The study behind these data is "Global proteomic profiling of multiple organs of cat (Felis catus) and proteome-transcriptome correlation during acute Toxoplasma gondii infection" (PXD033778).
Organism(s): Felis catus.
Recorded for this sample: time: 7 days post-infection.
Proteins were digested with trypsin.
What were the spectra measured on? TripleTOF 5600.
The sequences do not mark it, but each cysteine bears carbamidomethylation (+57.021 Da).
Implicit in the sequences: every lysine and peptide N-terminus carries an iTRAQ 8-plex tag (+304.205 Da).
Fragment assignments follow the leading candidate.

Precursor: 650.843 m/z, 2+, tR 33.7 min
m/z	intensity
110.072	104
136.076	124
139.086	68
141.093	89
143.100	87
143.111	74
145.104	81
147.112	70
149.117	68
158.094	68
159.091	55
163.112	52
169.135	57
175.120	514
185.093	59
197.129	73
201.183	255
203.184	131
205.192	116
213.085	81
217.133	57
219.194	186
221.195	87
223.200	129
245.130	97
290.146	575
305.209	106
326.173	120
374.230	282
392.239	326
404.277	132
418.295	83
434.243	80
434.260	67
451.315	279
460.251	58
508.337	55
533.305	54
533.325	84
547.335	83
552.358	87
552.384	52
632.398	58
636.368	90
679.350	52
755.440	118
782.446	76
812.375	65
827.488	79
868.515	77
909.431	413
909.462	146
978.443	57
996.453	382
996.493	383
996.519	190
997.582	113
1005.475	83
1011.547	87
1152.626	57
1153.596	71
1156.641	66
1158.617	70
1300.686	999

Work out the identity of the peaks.
175.120 y1 +R | 290.146 y2 +D | 392.239 b1 +S | 636.368 b3 +PF | 1011.547 b6 +FLD | 158.094 y1-NH3 | 1300.686 prec

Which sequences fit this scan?
SPFFLDDR (0.98)

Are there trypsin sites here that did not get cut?
No.

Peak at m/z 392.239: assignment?
The ion b1 accounts for m/z 392.239: the first residue (S), charge 1+.